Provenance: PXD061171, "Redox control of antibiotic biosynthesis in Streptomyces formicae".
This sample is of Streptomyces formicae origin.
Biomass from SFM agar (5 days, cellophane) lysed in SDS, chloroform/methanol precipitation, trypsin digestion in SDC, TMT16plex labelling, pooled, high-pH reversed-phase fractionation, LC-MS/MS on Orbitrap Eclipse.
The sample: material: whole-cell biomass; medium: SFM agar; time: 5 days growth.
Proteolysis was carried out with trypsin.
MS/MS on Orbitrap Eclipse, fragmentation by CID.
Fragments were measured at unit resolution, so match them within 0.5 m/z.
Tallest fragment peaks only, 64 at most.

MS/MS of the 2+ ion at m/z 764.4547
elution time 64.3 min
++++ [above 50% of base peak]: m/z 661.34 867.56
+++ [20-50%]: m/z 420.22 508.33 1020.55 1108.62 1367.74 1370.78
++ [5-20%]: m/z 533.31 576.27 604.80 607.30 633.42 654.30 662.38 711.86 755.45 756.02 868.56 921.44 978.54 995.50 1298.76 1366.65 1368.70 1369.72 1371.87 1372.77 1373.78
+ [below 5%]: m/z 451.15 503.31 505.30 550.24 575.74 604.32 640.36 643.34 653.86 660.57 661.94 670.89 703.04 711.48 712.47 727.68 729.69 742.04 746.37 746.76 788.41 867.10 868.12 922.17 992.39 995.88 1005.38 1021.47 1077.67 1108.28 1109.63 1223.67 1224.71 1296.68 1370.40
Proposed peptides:
1. (+304.21)-DLQPYVGK(+304.21) | almost certain, 99%
Modified residues: a TMTpro tag on the N-terminus and a TMTpro tag on K8
Elemental formula: C58[13C]14H116N12[15N]4O19
Precursor mass error: -0.3 ppm
Explained intensity: 55%
Cleavages seen: 6 of 7
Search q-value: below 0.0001
Neutral mass: 1526.895 Da
Residues the ladder does not order: P4-Y5
Peak annotations: [(420.22, "b1"), (505.30, "a2"), (508.33, "y2"), (533.31, "b2"), (607.30, "y3"), (633.42, "a3"), (643.34, "b3-H2O"), (661.34, "b3"), (755.45, "p-H2O^2+"), (867.56, "y5"), (921.44, "b5"), (978.54, "y6-NH3"), (995.50, "y6"), (1020.55, "b6"), (1021.47, "b6 M+1"), (1077.67, "b7"), (1108.62, "y7"), (1109.63, "y7 M+1")]